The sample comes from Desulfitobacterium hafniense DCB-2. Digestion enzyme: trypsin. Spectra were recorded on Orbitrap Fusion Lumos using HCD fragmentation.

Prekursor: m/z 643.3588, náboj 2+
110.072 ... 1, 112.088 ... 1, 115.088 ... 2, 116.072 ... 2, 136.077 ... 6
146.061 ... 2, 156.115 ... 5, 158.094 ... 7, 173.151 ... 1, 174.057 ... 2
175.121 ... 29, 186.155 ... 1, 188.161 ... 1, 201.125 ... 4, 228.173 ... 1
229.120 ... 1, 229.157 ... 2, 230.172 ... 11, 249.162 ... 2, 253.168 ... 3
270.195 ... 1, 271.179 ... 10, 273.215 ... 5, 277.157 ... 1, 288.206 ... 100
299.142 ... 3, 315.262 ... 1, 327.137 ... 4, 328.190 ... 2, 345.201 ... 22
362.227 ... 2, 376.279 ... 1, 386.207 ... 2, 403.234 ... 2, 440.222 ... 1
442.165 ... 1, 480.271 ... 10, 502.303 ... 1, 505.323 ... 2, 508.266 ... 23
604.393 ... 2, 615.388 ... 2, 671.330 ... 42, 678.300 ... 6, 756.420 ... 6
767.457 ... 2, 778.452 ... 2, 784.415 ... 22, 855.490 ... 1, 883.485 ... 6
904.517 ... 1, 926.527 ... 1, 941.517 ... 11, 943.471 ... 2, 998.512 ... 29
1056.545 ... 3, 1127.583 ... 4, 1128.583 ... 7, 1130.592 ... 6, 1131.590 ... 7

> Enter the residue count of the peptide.
Length: 8 residues.

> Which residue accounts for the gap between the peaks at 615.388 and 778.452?
The gap amounts to 163.064; the matching residue is tyrosine (Y) at residue mass 163.063.

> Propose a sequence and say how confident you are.
[TMT6plex]-DYYIVDLR
How sure: confident

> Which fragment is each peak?
immonium R-NH3 112.09 | immonium Y 136.08 | y1-NH3 158.09 | y1 175.12 | int(DL-CO) 201.13 | int(DL) 229.12 | intact tag 230.17 | int(YI-CO) 249.16 | y2-H2O 270.20 | y2-NH3 271.18 | int(YI) 277.16 | y2 288.21 | int(YY-CO) 299.14 | int(YY) 327.14 | int(IVD) 328.19 | b1 345.20 | y3-NH3 386.21 | y3 403.23 | int(YYI) 440.22 | a2 480.27 | y4 502.30 | b2 508.27 | y5 615.39 | b3 671.33 | a4 756.42 | y6 778.45 | b4 784.42 | a5 855.49 | b5 883.49 | y7 941.52 | b6 998.51

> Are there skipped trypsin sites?
No missed cleavages.

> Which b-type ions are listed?
b1, b2, b3, b4, b5 and b6.

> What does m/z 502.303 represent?
m/z 502.303 corresponds to y4, i.e. the last 4 residues (VDLR), charge 1+.